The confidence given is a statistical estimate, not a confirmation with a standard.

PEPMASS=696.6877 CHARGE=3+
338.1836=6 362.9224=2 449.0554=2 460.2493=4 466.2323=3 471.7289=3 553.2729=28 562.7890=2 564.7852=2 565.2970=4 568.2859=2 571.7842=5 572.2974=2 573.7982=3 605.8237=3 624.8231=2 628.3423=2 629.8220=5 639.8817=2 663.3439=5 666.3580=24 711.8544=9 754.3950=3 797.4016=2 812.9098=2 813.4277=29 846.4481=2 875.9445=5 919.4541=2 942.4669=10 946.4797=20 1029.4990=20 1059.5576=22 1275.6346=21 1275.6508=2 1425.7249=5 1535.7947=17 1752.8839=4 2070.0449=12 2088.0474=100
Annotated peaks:
- 338.1836: y2 +YR
- 466.2323: y3 +Q
- 553.2729: y4 +S
- 666.3580: y5 +L
- 813.4277: y6 +F
- 942.4669: y7 +E
- 471.7289: y7(2+)
- 1029.4990: y8 +S
- 1425.7249: y11 +PWL
- 919.4541: y14(2+) +K[Lactyl]PD
- 663.3439: b5
- 946.4797: b7 +PW
- 1059.5576: b8 +L
- 573.7982: b9(2+) +S
- 1275.6346: b10 +E
- 711.8544: b11(2+) +F
- 1535.7947: b12 +L
- 875.9445: b14(2+) +SQ
- 562.7890: y9-H2O(2+)
- 564.7852: b9-H2O(2+)
- 565.2970: b9-NH3(2+)
- 2088.0474: prec
Matches: {"IHK[Lactyl]PDPWLSEFLSQYR": "probable"}
Modifications: lactylation on K3
Molecular formula: C98H142N24O27
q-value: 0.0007
Protein match: Peroxisomal bifunctional enzyme (Ehhadh, Q9DBM2)
Precursor neutral mass: 2087.041 Da
Order taken from the database: I1-H2, K3-D5, P6-W7, Y15-R16

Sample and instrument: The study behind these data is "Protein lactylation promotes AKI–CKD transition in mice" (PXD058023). The biological source of the sample is Mus musculus. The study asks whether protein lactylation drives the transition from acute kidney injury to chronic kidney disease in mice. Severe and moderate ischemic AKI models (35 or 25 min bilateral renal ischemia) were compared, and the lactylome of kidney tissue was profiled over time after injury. The sample: material: kidney. The enzyme used for digestion was trypsin. The peptides were measured on timsTOF Pro. Multiply charged fragments may be listed at their singly charged m/z, since the data were charge-deconvoluted.